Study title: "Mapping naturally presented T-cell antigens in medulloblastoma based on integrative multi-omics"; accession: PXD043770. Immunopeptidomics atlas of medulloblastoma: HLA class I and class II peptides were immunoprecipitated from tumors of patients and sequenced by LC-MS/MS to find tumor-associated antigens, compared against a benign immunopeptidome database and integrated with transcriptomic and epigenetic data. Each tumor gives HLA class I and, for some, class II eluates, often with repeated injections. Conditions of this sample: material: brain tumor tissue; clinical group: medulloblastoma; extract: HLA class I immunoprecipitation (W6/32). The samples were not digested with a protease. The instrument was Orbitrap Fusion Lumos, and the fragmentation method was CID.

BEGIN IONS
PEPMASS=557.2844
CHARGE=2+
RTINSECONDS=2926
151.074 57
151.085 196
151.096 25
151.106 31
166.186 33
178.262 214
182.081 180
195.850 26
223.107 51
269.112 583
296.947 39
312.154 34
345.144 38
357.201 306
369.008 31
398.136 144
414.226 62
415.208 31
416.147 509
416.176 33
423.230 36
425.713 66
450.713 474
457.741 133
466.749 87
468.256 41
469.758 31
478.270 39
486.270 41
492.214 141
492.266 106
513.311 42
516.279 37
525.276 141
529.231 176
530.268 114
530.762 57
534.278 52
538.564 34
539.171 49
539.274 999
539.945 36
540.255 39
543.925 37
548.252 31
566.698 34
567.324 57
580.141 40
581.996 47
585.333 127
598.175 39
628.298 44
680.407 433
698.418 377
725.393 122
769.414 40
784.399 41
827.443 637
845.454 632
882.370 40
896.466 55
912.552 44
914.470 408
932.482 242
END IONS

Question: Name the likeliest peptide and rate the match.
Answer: ETVRVLM(ox)SY
Estimated probability: 99%

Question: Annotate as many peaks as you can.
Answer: {"182.081": "y1", "269.112": "y2", "416.147": "y3", "529.231": "y4", "628.298": "y5", "784.399": "y6", "486.270": "b4", "585.333": "b5", "698.418": "b6", "845.454": "b7", "423.230": "b7^2", "932.482": "b8", "466.749": "b8^2", "398.136": "y3-H2O", "312.154": "b3-H2O", "468.256": "b4-H2O", "567.324": "b5-H2O", "680.407": "b6-H2O", "827.443": "b7-H2O", "414.226": "b7-H2O^2", "914.470": "b8-H2O", "457.741": "b8-H2O^2"}

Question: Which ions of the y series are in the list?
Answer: y1, y2, y3, y4, y5 and y6.

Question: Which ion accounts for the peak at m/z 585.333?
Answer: m/z 585.333 is identified as b5, representing the first 5 residues (ETVRV), charge 1+.

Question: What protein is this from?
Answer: Matrix metalloproteinase-25 (MMP25, Q9NPA2), residues 136 to 144.